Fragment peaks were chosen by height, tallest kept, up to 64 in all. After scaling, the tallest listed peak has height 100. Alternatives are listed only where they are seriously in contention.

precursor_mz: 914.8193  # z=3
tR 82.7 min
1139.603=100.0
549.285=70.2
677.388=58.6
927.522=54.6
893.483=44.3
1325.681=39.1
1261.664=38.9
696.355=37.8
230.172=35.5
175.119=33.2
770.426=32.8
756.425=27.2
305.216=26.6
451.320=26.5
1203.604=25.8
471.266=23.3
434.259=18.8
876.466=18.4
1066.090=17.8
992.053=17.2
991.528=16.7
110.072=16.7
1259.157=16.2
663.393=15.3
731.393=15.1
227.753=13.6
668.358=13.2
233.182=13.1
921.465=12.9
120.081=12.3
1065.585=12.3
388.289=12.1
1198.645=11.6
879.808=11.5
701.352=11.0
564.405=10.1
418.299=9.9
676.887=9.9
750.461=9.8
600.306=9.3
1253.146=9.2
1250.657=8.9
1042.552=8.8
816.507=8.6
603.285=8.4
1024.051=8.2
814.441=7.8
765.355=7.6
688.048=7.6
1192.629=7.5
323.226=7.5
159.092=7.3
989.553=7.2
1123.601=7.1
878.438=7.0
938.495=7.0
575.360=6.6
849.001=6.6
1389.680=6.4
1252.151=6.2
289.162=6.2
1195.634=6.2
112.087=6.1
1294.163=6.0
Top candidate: [TMTpro]-EDFPQK[TMTpro]WPDLLTEM[Oxidation]VNR [0.99]
Calculated monoisotopic mass: 2741.4344 Da; Precursor error: +0.6 ppm; Share of listed intensity explained: 63%; Bonds covered: 11 of 16; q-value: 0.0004; Species: Homo sapiens
Ions assigned: 175.119 is y1; 289.162 is y2; 765.355 is y6; 878.438 is y7; 991.528 is y8; 1203.604 is y10; 1389.680 is y11; 1024.051 is y14^2; 434.259 is b1; 549.285 is b2; 696.355 is b3; 921.465 is b5; 677.388 is b6^2; 770.426 is b7^2; 876.466 is b9^2; 989.553 is b11^2; 471.266 is y4-CH4SO; 600.306 is y5-CH4SO; 814.441 is y7-CH4SO; 927.522 is y8-CH4SO; 1042.552 is y9-CH4SO; 1139.603 is y10-CH4SO; 1325.681 is y11-CH4SO; 992.053 is y14-CH4SO^2; 668.358 is a3; 893.483 is precursor-CH4SO^3; 112.087 is immonium R-NH3; 120.081 is immonium F; 159.092 is immonium W; 305.216 is intact tag

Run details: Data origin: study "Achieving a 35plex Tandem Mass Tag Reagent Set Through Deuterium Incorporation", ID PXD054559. The material is from Homo sapiens. Digested with trypsin. The peptide ions were fragmented by HCD.